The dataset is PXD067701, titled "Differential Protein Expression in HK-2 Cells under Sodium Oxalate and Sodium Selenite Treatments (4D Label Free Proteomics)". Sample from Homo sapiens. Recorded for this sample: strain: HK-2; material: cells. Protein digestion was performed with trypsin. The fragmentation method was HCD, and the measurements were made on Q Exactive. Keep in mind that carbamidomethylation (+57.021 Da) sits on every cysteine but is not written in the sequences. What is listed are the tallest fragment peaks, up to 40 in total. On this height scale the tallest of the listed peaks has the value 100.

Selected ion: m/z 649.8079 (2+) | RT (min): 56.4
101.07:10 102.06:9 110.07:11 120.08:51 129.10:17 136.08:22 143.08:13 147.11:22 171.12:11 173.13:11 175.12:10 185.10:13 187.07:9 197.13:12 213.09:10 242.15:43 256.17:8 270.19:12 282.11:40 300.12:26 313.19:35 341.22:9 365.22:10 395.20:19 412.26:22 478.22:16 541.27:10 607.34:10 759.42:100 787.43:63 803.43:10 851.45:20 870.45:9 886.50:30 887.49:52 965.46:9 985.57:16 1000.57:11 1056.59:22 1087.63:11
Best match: EGFNDELEAFK 0.75
Measured neutral mass: 1297.601 Da
Ion assignments:
a1+ 102.06
Imm-F 120.08
y1-H2O+ 129.10
y1+ 147.11
b2+ 187.07
y3+ 365.22
y8+ 965.46